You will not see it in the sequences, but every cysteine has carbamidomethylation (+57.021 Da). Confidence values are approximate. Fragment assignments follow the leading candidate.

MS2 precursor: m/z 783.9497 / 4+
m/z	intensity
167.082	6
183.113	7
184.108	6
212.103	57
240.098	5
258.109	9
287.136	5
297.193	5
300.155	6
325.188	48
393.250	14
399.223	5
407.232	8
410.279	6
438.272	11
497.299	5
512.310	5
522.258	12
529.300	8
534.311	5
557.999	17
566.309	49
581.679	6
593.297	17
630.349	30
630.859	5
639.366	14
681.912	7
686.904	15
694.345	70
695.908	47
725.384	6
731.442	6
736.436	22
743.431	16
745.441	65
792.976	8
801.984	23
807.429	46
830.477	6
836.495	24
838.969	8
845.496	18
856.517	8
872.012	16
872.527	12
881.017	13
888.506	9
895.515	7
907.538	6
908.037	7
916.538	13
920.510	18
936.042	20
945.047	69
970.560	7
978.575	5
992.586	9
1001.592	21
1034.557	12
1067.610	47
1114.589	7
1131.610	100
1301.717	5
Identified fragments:
184.108  internal PN-CO
212.103  internal PN
240.098  b2-H2O
258.109  b2
287.136  internal SAAG
300.155  internal LAD
325.188  internal IPN
399.223  internal ADIV
407.232  y3
438.272  internal IPNL
497.299  b13^3+
522.258  y4
529.300  y5-CH4SO
534.311  y10-CH4SO^2+
566.309  y10^2+
593.297  y5
630.349  y6-CH4SO
639.366  b11^2+
686.904  b12-H2O^2+
694.345  y6
695.908  b12^2+
736.436  b13-H2O^2+
743.431  y7-CH4SO
745.441  b13^2+
792.976  b14-H2O^2+
801.984  b14^2+
807.429  y7
836.495  b15-H2O^2+
845.496  b15^2+
856.517  y8-CH4SO
872.012  b16-H2O^2+
881.017  b16^2+
907.538  b17-H2O^2+
908.037  b17-H2O^2+ isotope
916.538  b17^2+
920.510  y8
936.042  b18-H2O^2+
945.047  b18^2+
970.560  y9-CH4SO
978.575  b8
992.586  b19-H2O^2+
1001.592  b19^2+
1034.557  y9
1067.610  y10-CH4SO
1114.589  y10-NH3
1131.610  y10
1301.717  y12
Possible identities:
1. EQLKKHTILADIVISAAGIPNLITADM[Oxidation]IK (99%)
PTMs: oxidation on M27
Chemical formula: C140H242N36O42S
Monoisotopic mass: 3131.7628 Da
Cleavages seen: 18 of 28
Protein: Bifunctional methylenetetrahydrofolate dehydrogenase/cyclohydrolase, mitochondrial (MTHFD2, P13995)
Position in protein: 238-266
Organism: Homo sapiens
Observed mass: 3131.770 Da
Order not shown by the fragments: E1-Q2, L3-I8, L9-D11, M27-K29

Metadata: Sample source (organism): Homo sapiens. The peptides come from proteins digested with trypsin. The spectra were recorded with HCD fragmentation.